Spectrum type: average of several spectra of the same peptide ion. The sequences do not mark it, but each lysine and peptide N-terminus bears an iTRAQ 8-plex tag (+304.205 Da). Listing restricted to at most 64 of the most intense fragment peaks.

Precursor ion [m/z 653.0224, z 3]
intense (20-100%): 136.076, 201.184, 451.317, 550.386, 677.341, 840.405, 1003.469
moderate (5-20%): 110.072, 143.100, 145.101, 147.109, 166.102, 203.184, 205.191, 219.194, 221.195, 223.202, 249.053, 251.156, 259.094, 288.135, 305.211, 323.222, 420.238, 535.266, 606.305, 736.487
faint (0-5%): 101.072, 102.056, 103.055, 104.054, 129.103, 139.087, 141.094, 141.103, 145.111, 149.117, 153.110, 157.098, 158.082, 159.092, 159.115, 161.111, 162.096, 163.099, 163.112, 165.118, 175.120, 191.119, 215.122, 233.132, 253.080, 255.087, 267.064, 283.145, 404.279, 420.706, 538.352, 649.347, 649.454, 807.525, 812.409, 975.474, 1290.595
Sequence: DDAAYYFASVVK [high, 99%]
Formula: C77[13C]14H137N19[15N]2O26
Theoretical neutral mass: 1956.0454 Da
Matched intensity: 55%
From protein: Cell division coordinator CpoB (cpoB, P45955)
Protein positions: 197-208
Species: Escherichia coli
Stretches of unproven order: none
Peak annotations:
immonium Y: 136.08
b5: 840.41
y1: 451.32
b4: 677.34
y2: 550.39
b6: 1003.47
b2: 535.27
b3: 606.31
tag ion: 305.21
y4: 736.49
b1: 420.24
a5: 812.41
y5: 807.53
y3: 649.45
b9-18: 1290.60
a6: 975.47
a4: 649.35

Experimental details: This one is from Escherichia coli. The spectra were recorded with HCD fragmentation.